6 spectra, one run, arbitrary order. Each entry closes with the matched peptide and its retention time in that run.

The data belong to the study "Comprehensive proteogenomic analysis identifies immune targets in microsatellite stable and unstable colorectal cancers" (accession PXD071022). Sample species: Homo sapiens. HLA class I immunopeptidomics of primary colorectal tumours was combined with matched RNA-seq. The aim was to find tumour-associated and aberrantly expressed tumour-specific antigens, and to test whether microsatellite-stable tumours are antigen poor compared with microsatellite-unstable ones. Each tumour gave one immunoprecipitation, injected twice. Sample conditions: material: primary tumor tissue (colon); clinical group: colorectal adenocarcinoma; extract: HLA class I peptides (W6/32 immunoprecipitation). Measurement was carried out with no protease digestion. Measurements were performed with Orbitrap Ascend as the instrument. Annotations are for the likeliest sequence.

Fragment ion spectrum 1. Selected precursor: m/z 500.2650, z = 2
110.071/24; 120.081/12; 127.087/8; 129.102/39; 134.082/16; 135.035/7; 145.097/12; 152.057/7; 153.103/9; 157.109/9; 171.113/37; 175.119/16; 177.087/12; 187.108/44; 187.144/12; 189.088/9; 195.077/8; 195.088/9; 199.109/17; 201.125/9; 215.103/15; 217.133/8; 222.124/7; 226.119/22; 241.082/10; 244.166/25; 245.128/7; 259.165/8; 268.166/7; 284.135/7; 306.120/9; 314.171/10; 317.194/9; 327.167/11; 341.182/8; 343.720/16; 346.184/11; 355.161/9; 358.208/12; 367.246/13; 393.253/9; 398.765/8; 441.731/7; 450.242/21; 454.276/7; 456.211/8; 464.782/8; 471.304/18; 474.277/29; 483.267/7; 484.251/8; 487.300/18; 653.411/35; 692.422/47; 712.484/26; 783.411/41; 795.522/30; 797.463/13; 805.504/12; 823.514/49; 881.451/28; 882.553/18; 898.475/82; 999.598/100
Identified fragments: 898.475: y(9), 783.411: y(8)-H2O, 171.113: a(2), 881.451: y(9)-NH3, 487.300: y(5), 199.109: b(2), 327.167: b(3), 317.194: y(3), 355.161: int. PQE, 456.211: b(4)
Candidate: TPQEGGLRAA
Probability: 99%
Close rivals: none
RT (min): 27.1

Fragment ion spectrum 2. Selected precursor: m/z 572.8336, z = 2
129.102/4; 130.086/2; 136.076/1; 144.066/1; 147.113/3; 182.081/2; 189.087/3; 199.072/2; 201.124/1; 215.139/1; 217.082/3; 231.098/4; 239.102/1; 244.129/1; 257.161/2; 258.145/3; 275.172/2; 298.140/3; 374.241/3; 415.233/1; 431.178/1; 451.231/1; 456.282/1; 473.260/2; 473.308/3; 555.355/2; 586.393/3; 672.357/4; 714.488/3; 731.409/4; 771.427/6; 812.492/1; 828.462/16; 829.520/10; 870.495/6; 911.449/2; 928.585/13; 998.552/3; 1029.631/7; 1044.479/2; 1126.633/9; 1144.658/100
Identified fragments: 1144.658: p, 928.585: y(8), 829.520: y(7), 1029.631: y(9), 870.495: b(8), 771.427: b(7), 129.102: y(1)-H2O, 672.357: b(6), 714.488: y(6), 298.140: b(3)-H2O, 189.087: a(2), 258.145: y(2)-NH3, 147.113: y(1), 374.241: y(3), 586.393: y(5), 998.552: b(9), 217.082: b(2), 473.308: y(4), 130.086: y(1)-NH3, 275.172: y(2), 257.161: y(2)-H2O, 199.072: b(2)-H2O, 456.282: y(4)-NH3, 431.178: b(4), 812.492: y(7)-NH3
Candidate: DTVDKIVVQK
Probability: 99%
Close rivals: none
RT (min): 37.6

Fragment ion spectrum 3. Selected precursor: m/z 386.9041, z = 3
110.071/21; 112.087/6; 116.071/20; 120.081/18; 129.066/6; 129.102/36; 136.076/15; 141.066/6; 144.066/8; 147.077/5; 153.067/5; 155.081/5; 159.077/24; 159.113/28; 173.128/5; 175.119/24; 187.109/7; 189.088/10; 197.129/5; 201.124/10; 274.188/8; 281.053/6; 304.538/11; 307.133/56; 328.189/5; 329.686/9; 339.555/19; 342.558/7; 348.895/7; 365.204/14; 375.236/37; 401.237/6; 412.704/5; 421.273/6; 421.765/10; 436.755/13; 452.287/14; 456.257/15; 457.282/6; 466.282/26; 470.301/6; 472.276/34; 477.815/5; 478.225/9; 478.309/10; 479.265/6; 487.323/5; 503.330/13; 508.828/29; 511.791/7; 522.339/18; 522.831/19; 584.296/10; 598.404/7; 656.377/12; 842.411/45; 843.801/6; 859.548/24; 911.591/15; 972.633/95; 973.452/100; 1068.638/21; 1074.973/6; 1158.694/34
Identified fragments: 972.633: y(8), 375.236: y(3), 1158.694: p, 175.119: y(1), 159.077: a(2), 859.548: y(7), 522.339: y(9)^2, 456.257: b(4), 503.330: y(4), 656.377: b(6), 478.309: y(8)-NH3^2, 421.765: y(7)-NH3^2, 274.188: y(2), 112.087: imm. R-NH3, 421.273: y(7)-H2O^2, 477.815: y(8)-H2O^2
Candidate: DAIRVTKTVR
Probability: 99%
Close rivals: none
RT (min): 24.9

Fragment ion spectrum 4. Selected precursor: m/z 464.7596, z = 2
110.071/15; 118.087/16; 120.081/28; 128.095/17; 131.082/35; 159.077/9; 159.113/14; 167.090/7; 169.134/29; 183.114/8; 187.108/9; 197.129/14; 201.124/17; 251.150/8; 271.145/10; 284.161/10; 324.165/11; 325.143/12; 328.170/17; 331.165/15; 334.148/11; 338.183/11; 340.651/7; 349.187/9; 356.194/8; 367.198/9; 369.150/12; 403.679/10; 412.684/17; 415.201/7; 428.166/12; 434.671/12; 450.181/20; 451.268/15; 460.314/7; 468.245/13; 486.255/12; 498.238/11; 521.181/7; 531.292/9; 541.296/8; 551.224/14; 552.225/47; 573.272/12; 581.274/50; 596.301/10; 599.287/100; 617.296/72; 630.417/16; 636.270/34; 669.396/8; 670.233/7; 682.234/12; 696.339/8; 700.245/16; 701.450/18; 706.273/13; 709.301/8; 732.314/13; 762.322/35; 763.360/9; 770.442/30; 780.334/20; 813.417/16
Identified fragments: 131.082: a(2), 770.442: y(7), 201.124: y(2)-H2O, 118.087: y(1), 451.268: y(4)-H2O, 110.071: imm. H, 338.183: y(3)-H2O, 159.077: b(2), 669.396: y(6), 356.194: y(3)
Candidate: SATSLLHTV
Probability: 99%
Close rivals: none
Probable co-eluting peptide: MPVSTTPVV [z=2] - 328.170: b(3), 415.201: b(4), 617.296: b(6), 813.417: b(8)
RT (min): 63.2

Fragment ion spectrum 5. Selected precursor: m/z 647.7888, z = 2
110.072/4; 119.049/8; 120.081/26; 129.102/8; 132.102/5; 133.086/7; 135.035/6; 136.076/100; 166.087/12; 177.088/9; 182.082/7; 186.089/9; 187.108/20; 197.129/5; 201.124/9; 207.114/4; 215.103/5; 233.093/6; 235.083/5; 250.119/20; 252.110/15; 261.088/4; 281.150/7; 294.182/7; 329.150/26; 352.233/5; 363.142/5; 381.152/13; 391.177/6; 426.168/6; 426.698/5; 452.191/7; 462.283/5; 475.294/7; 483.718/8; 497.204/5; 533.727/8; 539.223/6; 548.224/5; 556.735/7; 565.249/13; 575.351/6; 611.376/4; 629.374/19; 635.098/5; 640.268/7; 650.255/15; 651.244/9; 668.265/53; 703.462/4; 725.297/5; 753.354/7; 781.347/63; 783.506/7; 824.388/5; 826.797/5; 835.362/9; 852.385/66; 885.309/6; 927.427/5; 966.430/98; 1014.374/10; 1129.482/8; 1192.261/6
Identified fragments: 136.076: imm. Y, 966.430: b(9), 852.385: b(8), 781.347: b(7), 668.265: b(6), 120.081: imm. F, 329.150: y(2), 650.255: b(6)-H2O, 252.110: b(2), 565.249: b(10)^2, 381.152: b(3), 166.087: y(1), 835.362: b(8)-NH3, 186.089: int. AN, 651.244: b(6)-NH3, 483.718: b(9)^2, 452.191: b(4), 640.268: a(6), 556.735: b(10)-NH3^2, 753.354: a(7), 539.223: b(5), 391.177: b(7)^2, 426.168: y(3)-NH3, 363.142: b(3)-H2O, 824.388: a(8), 497.204: y(4)-NH3, 426.698: b(8)^2, 235.083: b(2)-NH3, 110.072: imm. H
Candidate: NHEASELANYF
Probability: 99%
Close rivals: none
RT (min): 84.9

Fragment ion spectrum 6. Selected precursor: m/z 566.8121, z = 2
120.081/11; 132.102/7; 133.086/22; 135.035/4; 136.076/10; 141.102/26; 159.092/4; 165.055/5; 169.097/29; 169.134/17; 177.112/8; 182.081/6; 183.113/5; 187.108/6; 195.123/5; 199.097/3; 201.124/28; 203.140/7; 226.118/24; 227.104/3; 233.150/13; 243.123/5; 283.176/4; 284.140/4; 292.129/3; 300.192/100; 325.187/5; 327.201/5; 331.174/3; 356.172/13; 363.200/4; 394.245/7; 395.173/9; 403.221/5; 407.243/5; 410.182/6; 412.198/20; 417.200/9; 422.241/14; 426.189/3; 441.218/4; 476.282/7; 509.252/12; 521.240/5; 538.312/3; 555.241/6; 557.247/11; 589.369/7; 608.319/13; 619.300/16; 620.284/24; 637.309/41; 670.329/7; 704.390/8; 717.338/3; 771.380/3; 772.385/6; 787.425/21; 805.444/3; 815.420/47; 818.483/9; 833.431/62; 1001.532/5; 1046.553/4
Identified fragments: 300.192: y(3), 833.431: b(7), 815.420: b(7)-H2O, 637.309: b(5), 169.097: int. PA, 141.102: int. PA-CO, 620.284: b(5)-NH3, 226.118: b(2), 412.198: b(3), 619.300: b(5)-H2O, 422.241: int. PQPV, 509.252: b(4), 395.173: b(3)-NH3, 132.102: y(1), 203.140: y(2), 325.187: int. QPV, 159.092: imm. W, 284.140: int. PW, 717.338: b(6)-NH3
Candidate: QPWPQPVPAL
Probability: 99%
Close rivals: none
RT (min): 99.8